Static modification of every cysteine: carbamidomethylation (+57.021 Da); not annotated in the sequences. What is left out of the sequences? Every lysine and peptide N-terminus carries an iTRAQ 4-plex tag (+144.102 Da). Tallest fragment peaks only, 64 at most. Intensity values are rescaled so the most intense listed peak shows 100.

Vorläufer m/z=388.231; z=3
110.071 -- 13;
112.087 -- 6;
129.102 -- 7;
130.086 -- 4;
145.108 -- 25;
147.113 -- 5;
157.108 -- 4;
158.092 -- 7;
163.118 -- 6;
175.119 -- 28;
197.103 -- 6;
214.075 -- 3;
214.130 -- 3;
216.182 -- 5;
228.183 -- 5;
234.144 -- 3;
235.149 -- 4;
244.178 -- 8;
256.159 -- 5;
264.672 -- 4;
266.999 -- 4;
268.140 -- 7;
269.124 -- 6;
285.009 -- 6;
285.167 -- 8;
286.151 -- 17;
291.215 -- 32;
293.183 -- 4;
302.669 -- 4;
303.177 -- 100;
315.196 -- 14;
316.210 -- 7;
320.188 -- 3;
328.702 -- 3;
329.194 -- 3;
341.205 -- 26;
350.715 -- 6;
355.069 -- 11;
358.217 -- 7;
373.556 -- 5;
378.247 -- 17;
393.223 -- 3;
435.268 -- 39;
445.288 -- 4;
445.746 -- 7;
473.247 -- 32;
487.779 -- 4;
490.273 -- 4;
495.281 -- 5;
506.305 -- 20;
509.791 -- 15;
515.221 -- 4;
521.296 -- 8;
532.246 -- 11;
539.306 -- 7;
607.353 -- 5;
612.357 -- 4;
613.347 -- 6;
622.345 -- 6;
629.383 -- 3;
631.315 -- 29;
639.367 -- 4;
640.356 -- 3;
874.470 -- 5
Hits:
  GRPTTAGSK: almost certain, 99%
Modified residues: only the fixed ones
Molecular formula: C43[13C]6H87N15[15N]2O15
Explained intensity: 29%
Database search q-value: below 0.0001
Protein: Unconventional myosin-Ie (Myo1e, E9Q634)
Position in protein: 556-564
Order not fixed by the main ion series: G1-T4
Ions assigned:
291.22: y1+
378.25: y2+
435.27: y3+
506.31: y4+
607.35: y5+
329.19: b5++
393.22: b7++
341.21: b2-NH3+
539.31: b4-NH3+
639.37: b5-H2O+
640.36: b5-NH3+
320.19: b5-H2O++
112.09: Imm-R-NH3
145.11: tag ion

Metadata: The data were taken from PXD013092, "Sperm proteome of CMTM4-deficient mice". organism=Mus musculus. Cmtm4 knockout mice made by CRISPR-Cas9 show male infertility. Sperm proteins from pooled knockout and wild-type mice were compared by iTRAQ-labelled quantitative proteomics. The digesting enzyme was trypsin. Instrument = Q Exactive.